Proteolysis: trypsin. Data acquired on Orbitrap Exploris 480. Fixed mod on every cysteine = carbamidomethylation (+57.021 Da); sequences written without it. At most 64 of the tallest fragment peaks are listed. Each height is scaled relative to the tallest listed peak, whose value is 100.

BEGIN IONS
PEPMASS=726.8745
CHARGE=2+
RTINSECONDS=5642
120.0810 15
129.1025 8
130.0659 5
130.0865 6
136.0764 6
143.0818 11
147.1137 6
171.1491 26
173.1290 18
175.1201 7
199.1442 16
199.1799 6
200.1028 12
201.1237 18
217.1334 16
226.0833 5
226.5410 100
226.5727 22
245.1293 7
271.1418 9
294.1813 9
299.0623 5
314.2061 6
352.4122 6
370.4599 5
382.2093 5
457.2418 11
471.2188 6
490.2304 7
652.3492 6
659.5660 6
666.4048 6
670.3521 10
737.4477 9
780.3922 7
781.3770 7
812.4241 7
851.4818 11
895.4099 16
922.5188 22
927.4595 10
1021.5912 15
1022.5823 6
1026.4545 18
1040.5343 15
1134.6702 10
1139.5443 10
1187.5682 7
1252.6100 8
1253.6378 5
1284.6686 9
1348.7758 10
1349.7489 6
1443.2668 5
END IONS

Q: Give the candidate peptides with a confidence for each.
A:
* SLLLMDTFDEIR (99%)

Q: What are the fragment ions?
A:
120.0810,imm(F)
173.1290,a2
175.1201,y1
201.1237,b2
314.2061,b3
780.3922,y6
895.4099,y7
1026.4545,y8
1139.5443,y9
1252.6100,y10
Probably co-isolated: AAGAAQSLVQPFLDNQIYFK, 3+, precursor 727.72. Ions: b2 143.0818, y1 147.1137, b3 200.1028, b4 271.1418, y2 294.1813, y3 457.2418, b8 670.3521, y7 927.4595, y8 1040.5343, y10 1284.6686